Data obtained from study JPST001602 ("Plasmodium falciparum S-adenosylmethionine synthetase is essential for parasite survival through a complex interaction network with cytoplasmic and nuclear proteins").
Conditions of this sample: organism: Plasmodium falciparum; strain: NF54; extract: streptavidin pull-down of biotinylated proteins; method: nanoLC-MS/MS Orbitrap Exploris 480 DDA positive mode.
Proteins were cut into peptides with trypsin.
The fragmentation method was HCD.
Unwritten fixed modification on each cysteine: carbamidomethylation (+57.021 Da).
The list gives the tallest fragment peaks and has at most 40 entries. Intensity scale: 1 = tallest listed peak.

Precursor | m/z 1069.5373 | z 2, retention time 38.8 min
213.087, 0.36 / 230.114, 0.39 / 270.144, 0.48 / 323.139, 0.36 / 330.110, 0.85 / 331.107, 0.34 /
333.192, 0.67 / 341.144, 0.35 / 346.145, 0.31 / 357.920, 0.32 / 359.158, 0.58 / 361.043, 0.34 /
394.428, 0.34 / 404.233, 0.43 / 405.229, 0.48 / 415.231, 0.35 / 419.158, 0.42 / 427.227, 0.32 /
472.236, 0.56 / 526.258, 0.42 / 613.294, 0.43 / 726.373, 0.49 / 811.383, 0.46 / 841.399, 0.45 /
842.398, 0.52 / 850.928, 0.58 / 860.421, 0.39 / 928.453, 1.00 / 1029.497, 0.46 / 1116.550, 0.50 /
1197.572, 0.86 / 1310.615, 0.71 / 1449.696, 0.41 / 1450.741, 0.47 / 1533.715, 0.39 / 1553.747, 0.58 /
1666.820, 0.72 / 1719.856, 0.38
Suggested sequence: QTEILNELENIDLSSYEK [0.99]
Modifications: none | Molecular formula: C92H148N22O36 | Bonds covered: 9 of 17 | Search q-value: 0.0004 | Observed mass: 2137.060 Da
Fragment ions: y10 (1197.572) | y14 (1666.820) | b3 (359.158) | y13 (1553.747) | b4 (472.236) | y6 (726.373) | b7-17 (811.383) | y7 (841.399) | y5 (613.294) | y4 (526.258) | b2 (230.114) | b2-17 (213.087) | b3-18 (341.144)